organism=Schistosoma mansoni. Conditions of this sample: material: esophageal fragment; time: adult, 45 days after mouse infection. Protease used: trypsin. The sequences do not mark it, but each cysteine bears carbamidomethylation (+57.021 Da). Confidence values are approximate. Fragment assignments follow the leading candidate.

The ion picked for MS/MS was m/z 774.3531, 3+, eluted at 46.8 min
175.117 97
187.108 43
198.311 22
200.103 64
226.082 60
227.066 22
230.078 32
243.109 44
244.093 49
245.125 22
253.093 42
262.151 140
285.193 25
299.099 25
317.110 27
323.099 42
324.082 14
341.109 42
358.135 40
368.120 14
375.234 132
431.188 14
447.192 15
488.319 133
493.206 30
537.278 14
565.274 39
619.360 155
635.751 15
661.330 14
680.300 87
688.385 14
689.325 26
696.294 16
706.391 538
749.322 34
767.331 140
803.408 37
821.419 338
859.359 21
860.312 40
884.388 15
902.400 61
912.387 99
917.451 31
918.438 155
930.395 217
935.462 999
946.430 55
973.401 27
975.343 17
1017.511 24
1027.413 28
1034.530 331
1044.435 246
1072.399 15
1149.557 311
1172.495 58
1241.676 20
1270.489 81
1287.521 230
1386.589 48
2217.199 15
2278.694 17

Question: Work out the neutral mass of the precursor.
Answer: In daltons, 2320.037, from (m/z − 1.00728) × 3.

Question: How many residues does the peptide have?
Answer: 21 residues long.

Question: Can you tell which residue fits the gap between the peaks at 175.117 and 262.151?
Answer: Between the peaks lies a gap of 87.034, matching serine (S), for which the residue mass is 87.032.

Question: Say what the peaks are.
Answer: 175.117: y1 +R; 262.151: y2 +S; 375.234: y3 +I; 488.319: y4 +L; 619.360: y5 +M; 706.391: y6 +S; 821.419: y7 +D; 935.462: y8 +N; 1034.530: y9 +V; 1149.557: y10 +D; 200.103: b3 +AGA; 565.274: b6 +LDH; 680.300: b7 +D; 767.331: b8 +S; 930.395: b9 +Y; 1044.435: b10 +N; 1172.495: b11 +Q; 1287.521: b12 +D; 1386.589: b13 +V; 245.125: y2-NH3; 688.385: y6-H2O; 803.408: y7-H2O; 917.451: y8-H2O; 918.438: y8-NH3; 1017.511: y9-NH3; 749.322: b8-H2O; 912.387: b9-H2O; 1027.413: b10-NH3; 1270.489: b12-NH3; 635.751: b12-NH3(2+); 537.278: a6; 902.400: a9; 230.078: internal-ND; 243.109: internal-NQ; 244.093: internal-QD; 253.093: internal-DH; 299.099: internal-NDS-H2O; 317.110: internal-NDS; 358.135: internal-NQD; 368.120: internal-DHD; 447.192: internal-DSML; 493.206: internal-SYNQ

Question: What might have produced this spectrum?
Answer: AGALDHDSYNQDVNDSMLISR (confidence 99%)

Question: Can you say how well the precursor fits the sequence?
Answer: Theoretical m/z 774.3536; mass error -0.7 ppm.

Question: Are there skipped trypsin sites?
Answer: Missed sites: 0.

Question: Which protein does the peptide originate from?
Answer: Epidermal growth factor receptor kinase substrate eps8-related protein (A0A5K4ED01), residues 142 to 162; number of other genes with the same peptide: 2.